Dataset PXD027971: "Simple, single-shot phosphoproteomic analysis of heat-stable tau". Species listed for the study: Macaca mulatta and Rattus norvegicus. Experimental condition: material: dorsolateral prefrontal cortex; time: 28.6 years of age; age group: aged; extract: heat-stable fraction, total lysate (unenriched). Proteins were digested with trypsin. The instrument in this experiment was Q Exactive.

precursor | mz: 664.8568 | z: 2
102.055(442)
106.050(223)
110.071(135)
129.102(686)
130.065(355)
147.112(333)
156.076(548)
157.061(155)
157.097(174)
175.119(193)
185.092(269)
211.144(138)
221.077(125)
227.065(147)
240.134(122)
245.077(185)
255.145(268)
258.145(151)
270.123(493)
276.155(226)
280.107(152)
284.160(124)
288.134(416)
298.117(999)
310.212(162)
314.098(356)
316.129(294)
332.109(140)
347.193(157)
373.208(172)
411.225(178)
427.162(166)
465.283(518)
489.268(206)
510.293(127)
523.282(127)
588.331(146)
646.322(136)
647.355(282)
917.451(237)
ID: SPVKEEAKSPEK
Confidence in the match: confident
Chemical formula: C57H97N15O21
Matched intensity: 29%
Neutral mass: 1327.699 Da
Order not fixed by the main ion series: S1-P2, E5-A7, K8-S9
Peaks accounted for:
102.055(442) immonium E
106.050(223) none
110.071(135) none
129.102(686) y1-H2O
130.065(355) none
147.112(333) y1
156.076(548) none
157.061(155) none
157.097(174) a2
175.119(193) none
185.092(269) b2
211.144(138) none
221.077(125) none
227.065(147) none
240.134(122) none
245.077(185) none
255.145(268) none
258.145(151) y2-H2O
270.123(493) none
276.155(226) y2
280.107(152) none
284.160(124) b3
288.134(416) none
298.117(999) none
310.212(162) none
314.098(356) none
316.129(294) none
332.109(140) none
347.193(157) none
373.208(172) y3
411.225(178) none
427.162(166) none
465.283(518) none
489.268(206) none
510.293(127) none
523.282(127) y9²⁺
588.331(146) y5
646.322(136) none
647.355(282) none
917.451(237) y8